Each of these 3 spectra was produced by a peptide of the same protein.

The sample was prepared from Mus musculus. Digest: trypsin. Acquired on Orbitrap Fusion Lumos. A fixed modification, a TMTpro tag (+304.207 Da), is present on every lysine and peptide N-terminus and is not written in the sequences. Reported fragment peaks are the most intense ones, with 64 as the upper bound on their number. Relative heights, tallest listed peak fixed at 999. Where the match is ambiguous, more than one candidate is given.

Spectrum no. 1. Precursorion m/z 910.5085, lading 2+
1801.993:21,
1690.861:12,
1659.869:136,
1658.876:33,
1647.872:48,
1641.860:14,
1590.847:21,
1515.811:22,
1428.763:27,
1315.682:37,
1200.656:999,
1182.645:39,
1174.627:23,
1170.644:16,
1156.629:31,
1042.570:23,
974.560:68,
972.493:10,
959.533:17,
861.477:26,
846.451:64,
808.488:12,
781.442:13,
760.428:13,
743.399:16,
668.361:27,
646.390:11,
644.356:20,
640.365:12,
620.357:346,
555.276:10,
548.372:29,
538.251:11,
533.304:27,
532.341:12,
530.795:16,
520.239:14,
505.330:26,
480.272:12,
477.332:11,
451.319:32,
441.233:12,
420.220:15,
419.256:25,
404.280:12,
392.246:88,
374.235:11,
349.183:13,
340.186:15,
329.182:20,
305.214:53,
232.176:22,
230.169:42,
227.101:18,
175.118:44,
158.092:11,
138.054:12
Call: SLDPELTNILASSR
Reliability: 0.99
Not ruled out: none in contention
Identified fragments: {"y1-NH3+": 158.09, "y1+": 175.12, "int. PE": 227.10, "tag ion": 305.21, "int. LTN": 329.18, "int. PEL": 340.19, "y3+": 349.18, "b1+": 392.25, "y4+": 420.22, "int. PELT": 441.23, "a2+": 477.33, "b2+": 505.33, "y5+": 533.30, "int. PELTN": 555.28, "b3+": 620.36, "y6+": 646.39, "int. PELTNI": 668.36, "y7-NH3+": 743.40, "y7+": 760.43, "b5+": 846.45, "y8+": 861.48, "b6+": 959.53, "y9+": 974.56, "b7-H2O+": 1042.57, "b8+": 1174.63, "y11-H2O+": 1182.65, "y11+": 1200.66, "y12+": 1315.68, "y13+": 1428.76}

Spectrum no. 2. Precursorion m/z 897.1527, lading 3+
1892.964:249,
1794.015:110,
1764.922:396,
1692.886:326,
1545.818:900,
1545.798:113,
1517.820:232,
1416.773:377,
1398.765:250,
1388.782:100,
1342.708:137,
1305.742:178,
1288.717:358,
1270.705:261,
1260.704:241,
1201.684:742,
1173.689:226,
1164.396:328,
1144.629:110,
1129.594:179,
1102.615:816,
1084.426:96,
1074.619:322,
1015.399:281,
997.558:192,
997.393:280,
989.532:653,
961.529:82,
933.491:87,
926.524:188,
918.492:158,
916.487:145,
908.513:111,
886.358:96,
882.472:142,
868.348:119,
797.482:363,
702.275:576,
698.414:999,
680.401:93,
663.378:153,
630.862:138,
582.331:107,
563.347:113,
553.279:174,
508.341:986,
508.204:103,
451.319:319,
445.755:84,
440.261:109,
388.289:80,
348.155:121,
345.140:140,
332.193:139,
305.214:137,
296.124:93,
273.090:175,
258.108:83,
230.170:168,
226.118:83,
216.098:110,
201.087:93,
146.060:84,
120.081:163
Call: RQEEAALVSQEFAEVW[Trp->Kynurenin]GK
Reliability: 0.90
Not ruled out: none in contention
Identified fragments: {"Imm-F": 120.08, "int. EA": 201.09, "int. SQ": 216.10, "int. QE": 258.11, "tag ion": 305.21, "int. SQE": 345.14, "int. EFA": 348.16, "y1+": 451.32, "y2+": 508.34, "y3-H2O+": 680.40, "y3+": 698.41, "y4+": 797.48, "b13++": 882.47, "y5-H2O+": 908.51, "b5+": 918.49, "y5+": 926.52, "b6+": 989.53, "y6+": 997.56, "a7+": 1074.62, "b7+": 1102.62, "y7+": 1144.63, "a8+": 1173.69, "b8+": 1201.68, "b9-H2O+": 1270.71, "b9+": 1288.72, "a10+": 1388.78, "b10-H2O+": 1398.77, "b10+": 1416.77, "a11+": 1517.82, "b11+": 1545.82, "b12+": 1692.89, "b14+": 1892.96}

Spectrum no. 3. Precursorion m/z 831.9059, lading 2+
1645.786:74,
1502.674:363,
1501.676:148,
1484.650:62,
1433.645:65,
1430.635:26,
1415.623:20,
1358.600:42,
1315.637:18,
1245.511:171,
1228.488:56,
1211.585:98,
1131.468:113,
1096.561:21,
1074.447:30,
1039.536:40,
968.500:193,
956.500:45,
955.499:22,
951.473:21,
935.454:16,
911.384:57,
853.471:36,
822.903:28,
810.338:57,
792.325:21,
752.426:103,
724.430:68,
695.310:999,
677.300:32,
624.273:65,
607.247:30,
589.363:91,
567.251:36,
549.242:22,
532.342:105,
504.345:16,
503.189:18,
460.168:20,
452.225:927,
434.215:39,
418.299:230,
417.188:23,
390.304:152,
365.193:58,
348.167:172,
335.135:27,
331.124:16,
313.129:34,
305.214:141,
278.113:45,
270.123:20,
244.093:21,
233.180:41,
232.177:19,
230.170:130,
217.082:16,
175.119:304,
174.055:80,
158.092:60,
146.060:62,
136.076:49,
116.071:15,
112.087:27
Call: LNGYTDAGDSW[Trp->Kynurenin]R
Reliability: 0.90
Not ruled out: none in contention
Identified fragments: {"Imm-R-NH3": 112.09, "Imm-Y": 136.08, "y1-NH3+": 158.09, "y1+": 175.12, "int. TD": 217.08, "int. DAG": 244.09, "int. SW[Trp->Kynurenin]": 278.11, "tag ion": 305.21, "int. AGDS": 331.12, "int. NGY": 335.14, "y2-NH3+": 348.17, "y2+": 365.19, "a1+": 390.30, "b1+": 418.30, "y3-H2O+": 434.22, "y3+": 452.23, "a2+": 504.35, "b2+": 532.34, "y4-H2O+": 549.24, "y4+": 567.25, "b3+": 589.36, "y5-NH3+": 607.25, "y5+": 624.27, "y6-H2O+": 677.30, "y6+": 695.31, "a4+": 724.43, "b4+": 752.43, "y7-H2O+": 792.33, "y7+": 810.34, "parent-H2O++": 822.90, "b5+": 853.47, "y8+": 911.38, "b6-NH3+": 951.47, "b6+": 968.50, "b7+": 1039.54, "y9+": 1074.45, "b8+": 1096.56, "y10+": 1131.47, "b9+": 1211.59, "y11-NH3+": 1228.49, "y11+": 1245.51}

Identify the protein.
Angiotensin-converting enzyme (Ace, P09470).

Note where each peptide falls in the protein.
RQEEAALVSQEFAEVWGK (87-104), SLDPELTNILASSR (172-185), LNGYTDAGDSWR (820-831).

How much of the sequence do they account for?
The coverage comes to 44 of 1312 residues, or 3%.